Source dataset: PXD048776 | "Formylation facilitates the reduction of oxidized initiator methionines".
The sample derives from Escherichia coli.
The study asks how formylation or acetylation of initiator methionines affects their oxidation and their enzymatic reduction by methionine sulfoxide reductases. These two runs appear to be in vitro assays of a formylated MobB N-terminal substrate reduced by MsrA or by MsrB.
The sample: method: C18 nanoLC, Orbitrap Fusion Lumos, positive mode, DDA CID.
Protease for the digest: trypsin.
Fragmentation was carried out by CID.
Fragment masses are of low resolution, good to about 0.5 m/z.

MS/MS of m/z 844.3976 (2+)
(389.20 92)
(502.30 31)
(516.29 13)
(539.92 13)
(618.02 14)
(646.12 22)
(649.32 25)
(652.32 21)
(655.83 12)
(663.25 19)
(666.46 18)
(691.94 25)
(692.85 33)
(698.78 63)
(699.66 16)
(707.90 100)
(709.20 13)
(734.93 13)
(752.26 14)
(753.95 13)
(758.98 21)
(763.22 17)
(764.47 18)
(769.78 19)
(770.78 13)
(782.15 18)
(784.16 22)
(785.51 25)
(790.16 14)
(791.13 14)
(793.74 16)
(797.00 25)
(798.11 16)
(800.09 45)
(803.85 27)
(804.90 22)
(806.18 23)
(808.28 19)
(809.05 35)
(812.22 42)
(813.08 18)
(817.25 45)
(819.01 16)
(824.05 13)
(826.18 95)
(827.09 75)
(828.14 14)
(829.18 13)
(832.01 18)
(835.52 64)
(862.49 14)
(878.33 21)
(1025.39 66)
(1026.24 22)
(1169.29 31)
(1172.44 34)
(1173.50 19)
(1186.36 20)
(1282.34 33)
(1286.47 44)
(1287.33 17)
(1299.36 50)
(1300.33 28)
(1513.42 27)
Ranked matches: {"SWQNFM[+15.9949]DNFITIR": "99%"}
PTMs: oxidation on M6 | Theoretical neutral mass: 1686.7824 Da | Error: -1.1 ppm | Share of listed intensity explained: 41% | Order not shown by the fragments: S1-W2, T11-I12
Ions assigned:
m/z 389.20: y3
m/z 502.30: y4
m/z 646.12: b5-NH3
m/z 649.32: y5
m/z 663.25: b5
m/z 707.90: y11(2+)
m/z 763.22: y6
m/z 835.52: precursor-H2O(2+)
m/z 878.33: y7
m/z 1025.39: y8
m/z 1026.24: y8+i
m/z 1169.29: b9-NH3
m/z 1172.44: y9
m/z 1173.50: y9+i
m/z 1186.36: b9
m/z 1286.47: y10
m/z 1287.33: y10+i
m/z 1299.36: b10
m/z 1300.33: b10+i
m/z 1513.42: b12